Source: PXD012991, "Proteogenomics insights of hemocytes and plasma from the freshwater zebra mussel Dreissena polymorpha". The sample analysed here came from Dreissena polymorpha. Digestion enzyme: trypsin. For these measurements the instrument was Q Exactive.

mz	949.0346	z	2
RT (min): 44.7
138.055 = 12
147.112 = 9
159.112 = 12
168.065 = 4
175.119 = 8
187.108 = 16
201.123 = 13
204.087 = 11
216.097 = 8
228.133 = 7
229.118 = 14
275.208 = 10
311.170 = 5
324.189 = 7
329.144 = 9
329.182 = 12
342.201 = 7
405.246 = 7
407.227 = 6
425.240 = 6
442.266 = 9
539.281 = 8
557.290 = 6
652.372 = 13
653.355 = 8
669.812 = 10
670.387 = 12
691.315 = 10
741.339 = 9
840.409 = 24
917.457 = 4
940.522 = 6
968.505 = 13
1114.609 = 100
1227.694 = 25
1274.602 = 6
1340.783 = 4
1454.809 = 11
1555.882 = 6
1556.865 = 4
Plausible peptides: {"EVLTNLIPEKQEEVKK": "very strong"}
Formula: C84H145N21O28
Monoisotopic mass: 1896.0568 Da
Mass error: -1.1 ppm
Intensity explained: 64%
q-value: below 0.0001
Stretches of unproven order: E1-V2, P8-V14
Annotation: 147.112 (y1 +K), 275.208 (y2 +K), 1114.609 (y9), 1227.694 (y10 +I), 1340.783 (y11 +L), 1454.809 (y12 +N), 1555.882 (y13 +T), 229.118 (b2 +EV), 342.201 (b3 +L), 557.290 (b5 +TN), 324.189 (b3-H2O), 425.240 (b4-H2O), 539.281 (b5-H2O), 652.372 (b6-H2O), 653.355 (b6-NH3), 201.123 (a2), 940.522 (p-NH3²⁺), 216.097 (TN internal), 228.133 (NL internal), 311.170 (LTN-H2O internal), 329.182 (LTN internal), 442.266 (LTNL internal), 741.339 (PEKQEE internal)